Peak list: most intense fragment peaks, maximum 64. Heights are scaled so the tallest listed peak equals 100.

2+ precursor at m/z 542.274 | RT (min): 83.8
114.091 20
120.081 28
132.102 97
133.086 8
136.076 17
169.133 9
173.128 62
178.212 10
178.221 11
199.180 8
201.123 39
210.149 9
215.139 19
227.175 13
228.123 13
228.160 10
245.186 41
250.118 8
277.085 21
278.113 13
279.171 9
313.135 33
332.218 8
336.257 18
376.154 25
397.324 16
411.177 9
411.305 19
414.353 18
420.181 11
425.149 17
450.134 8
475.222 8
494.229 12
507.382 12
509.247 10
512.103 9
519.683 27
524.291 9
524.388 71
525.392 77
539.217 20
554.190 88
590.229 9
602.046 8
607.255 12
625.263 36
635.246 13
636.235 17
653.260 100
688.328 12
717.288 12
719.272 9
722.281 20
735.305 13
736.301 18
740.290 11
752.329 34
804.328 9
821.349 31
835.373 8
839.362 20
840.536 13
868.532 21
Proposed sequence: NYM[Oxidation]EVVSLL (confidence 99%)
Modified residues: oxidation on M3 | Elemental formula: C48H78N10O16S | Intensity explained: 46% | Bonds covered: 7 of 8 | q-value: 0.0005 | From protein: Glycerol-3-phosphate dehydrogenase, mitochondrial (GPD2, P43304) | Neutral mass: 1082.533 Da | Order taken from the database: N1-Y2
Identified fragments:
114.091 20 y1-H2O
120.081 28 unassigned
132.102 97 y1
133.086 8 unassigned
136.076 17 imm Y
169.133 9 unassigned
173.128 62 unassigned
178.212 10 unassigned
178.221 11 unassigned
199.180 8 unassigned
201.123 39 unassigned
210.149 9 unassigned
215.139 19 unassigned
227.175 13 y2-H2O
228.123 13 unassigned
228.160 10 unassigned
245.186 41 y2
250.118 8 a2
277.085 21 unassigned
278.113 13 b2
279.171 9 unassigned
313.135 33 unassigned
332.218 8 y3
336.257 18 unassigned
376.154 25 internal M[Oxidation]EV
397.324 16 unassigned
411.177 9 unassigned
411.305 19 unassigned
414.353 18 unassigned
420.181 11 unassigned
425.149 17 b3
450.134 8 unassigned
475.222 8 internal M[Oxidation]EVV
494.229 12 unassigned
507.382 12 unassigned
509.247 10 unassigned
512.103 9 unassigned
519.683 27 unassigned
524.291 9 unassigned
524.388 71 unassigned
525.392 77 unassigned
539.217 20 internal YM[Oxidation]EV
554.190 88 b4
590.229 9 unassigned
602.046 8 unassigned
607.255 12 unassigned
625.263 36 a5
635.246 13 b5-H2O
636.235 17 b5-NH3
653.260 100 b5
688.328 12 b6-CH4SO
717.288 12 unassigned
719.272 9 unassigned
722.281 20 unassigned
735.305 13 b6-NH3
736.301 18 unassigned
740.290 11 unassigned
752.329 34 b6
804.328 9 unassigned
821.349 31 b7-H2O
835.373 8 unassigned
839.362 20 b7
840.536 13 unassigned
868.532 21 unassigned

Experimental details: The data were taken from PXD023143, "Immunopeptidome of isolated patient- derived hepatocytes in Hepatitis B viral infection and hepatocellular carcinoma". The material is from Homo sapiens. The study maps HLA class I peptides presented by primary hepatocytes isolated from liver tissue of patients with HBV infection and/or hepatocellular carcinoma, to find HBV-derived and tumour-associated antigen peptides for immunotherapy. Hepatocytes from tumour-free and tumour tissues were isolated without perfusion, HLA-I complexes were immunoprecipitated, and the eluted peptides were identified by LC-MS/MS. Recorded for this sample: extract: HLA-I bound peptides (immunoprecipitation). There was no protease digestion in this experiment. Measured on Orbitrap Fusion Lumos (HCD).